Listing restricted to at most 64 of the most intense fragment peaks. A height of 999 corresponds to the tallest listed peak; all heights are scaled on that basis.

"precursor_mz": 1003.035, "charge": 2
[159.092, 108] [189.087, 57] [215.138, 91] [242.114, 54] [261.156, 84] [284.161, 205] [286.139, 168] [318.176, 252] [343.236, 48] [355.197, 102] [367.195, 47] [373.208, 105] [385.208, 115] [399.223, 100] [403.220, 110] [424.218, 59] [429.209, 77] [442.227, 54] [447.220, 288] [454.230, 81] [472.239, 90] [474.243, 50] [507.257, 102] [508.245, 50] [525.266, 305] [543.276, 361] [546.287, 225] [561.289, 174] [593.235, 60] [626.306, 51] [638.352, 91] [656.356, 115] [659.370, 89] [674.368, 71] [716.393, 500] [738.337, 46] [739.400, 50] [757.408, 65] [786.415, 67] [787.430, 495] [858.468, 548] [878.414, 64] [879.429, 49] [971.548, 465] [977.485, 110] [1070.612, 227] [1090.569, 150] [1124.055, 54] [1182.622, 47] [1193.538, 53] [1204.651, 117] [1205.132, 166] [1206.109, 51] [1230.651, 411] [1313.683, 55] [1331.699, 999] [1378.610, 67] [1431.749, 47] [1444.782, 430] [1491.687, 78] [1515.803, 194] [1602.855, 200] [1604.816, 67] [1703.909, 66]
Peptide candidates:
1) STLTSAITC(cam)VLAAGLVE(cam)GGK (prob. 25%)
2) STLTSAITC(cam)VLAAGLVEGGK(cam) (prob. 20%)
Observed mass: 2004.055 Da
Peak labels under the best match: 189.087 = b2, 215.138 = internal TL, 261.156 = y3, 284.161 = b3-H2O, 286.139 = internal VE(cam), 373.208 = internal LTSA, 385.208 = b4-H2O, 399.223 = internal LVE(cam), 403.220 = b4, 429.209 = y4-H2O, 447.220 = y4, 472.239 = b5-H2O, 543.276 = b6-H2O, 546.287 = y5, 561.289 = b6, 656.356 = b7-H2O, 659.370 = y6, 674.368 = b7, 716.393 = y7, 757.408 = b8-H2O, 787.430 = y8, 858.468 = y9, 971.548 = y10, 1070.612 = y11, 1230.651 = y12, 1313.683 = y13-H2O, 1331.699 = y13, 1444.782 = y14, 1515.803 = y15, 1602.855 = y16, 1703.909 = y17

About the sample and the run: Taxon: Aquifex aeolicus. Sample conditions: strain: VF5; material: cells; medium: SME mineral medium with H2/CO2 and thiosulfate; time: late exponential phase; extract: soluble fraction. Cleavage enzyme: trypsin. Acquired on Q Exactive with HCD.